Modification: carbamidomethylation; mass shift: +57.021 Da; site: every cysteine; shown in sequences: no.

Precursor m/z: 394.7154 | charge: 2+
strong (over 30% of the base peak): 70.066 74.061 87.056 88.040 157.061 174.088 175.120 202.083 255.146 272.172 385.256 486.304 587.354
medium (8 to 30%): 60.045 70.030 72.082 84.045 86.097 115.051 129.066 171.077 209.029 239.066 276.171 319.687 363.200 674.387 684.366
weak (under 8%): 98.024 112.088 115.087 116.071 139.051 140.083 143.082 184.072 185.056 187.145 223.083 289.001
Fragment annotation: S immonium at 60.045, P immonium at 70.066, T immonium at 74.061, L/I immonium at 86.097, a1 at 87.056, R-NH3 immonium at 112.088, a2 at 174.088, y1 at 175.120, b2-H2O at 184.072, b2-NH3 at 185.056, b2 at 202.083, y2-NH3 at 255.146, y2 at 272.172, y3 at 385.256, y4 at 486.304, y5 at 587.354, y6 at 674.387
Proposed peptides:
* NSTTLPR (0.99)
Formula: C32H57N11O12
Explained intensity: 68%
Protein's organism: Homo sapiens
Precursor neutral mass: 787.416 Da

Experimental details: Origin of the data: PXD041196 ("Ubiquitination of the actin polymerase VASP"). Sample species: Homo sapiens. Sample details: strain: HEK293; material: immunoprecipitated Myc-VASP gel band; genotype: overexpression of Myc-tagged human VASP; treatment: MG-132; dose: 10 µM; time: 1 h; extract: Myc immunoprecipitation. Digested with trypsin. For these measurements the instrument was Q Exactive HF and fragmentation was done by HCD.